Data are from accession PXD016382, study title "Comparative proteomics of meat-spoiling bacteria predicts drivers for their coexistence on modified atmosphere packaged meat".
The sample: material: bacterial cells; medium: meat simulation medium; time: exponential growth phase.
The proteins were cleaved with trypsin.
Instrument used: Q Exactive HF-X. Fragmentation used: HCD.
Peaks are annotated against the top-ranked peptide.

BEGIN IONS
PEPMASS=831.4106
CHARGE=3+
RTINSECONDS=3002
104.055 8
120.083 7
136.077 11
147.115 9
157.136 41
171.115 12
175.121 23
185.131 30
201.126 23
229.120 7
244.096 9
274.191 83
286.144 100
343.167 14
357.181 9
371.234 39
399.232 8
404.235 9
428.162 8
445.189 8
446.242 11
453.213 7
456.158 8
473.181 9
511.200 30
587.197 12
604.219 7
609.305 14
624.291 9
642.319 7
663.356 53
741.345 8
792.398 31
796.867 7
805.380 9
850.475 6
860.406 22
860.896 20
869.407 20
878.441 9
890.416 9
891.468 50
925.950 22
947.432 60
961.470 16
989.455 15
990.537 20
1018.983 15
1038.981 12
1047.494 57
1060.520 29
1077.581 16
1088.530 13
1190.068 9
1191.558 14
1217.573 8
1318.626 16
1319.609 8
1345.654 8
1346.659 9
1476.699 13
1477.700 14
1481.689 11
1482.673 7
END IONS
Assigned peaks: 175.121 = y(1), 274.191 = y(2), 446.242 = y(4), 609.305 = y(5), 860.406 = y(7), 989.455 = y(8), 1088.530 = y(9), 1217.573 = y(10), 1318.626 = y(11), 1481.689 = y(12), 741.345 = y(12)++, 805.380 = y(13)++, 869.407 = y(14)++, 925.950 = y(15)++, 961.470 = y(16)++, 1018.983 = y(17)++, 1047.494 = y(18)++, 1190.068 = y(21)++, 171.115 = b(2), 286.144 = b(3), 399.232 = b(4), 642.319 = b(7), 796.867 = y(13)-NH3++, 860.896 = y(14)-NH3++, 1038.981 = y(18)-NH3++, 371.234 = a(4), 157.136 = internal AI-CO, 185.131 = internal AI, 201.126 = internal DI-CO, 229.120 = internal DI, 244.096 = internal EN, 343.167 = internal VEN, 357.181 = internal IGN[+0.9840]A, 473.181 = internal HYGD, 136.077 = imm Y
Interpretation: IGDIGN[+0.9840]AIQQYTEVENHYGDVR 0.99
Modifications: deamidation on N6; Formula: C107H162N30O39; Calculated mass: 2491.1615 Da; Error: +19.4 ppm; Explained intensity: 60%; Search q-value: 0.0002; Neutral mass: 2491.210 Da; Order taken from the database: N16-H17, G19-D20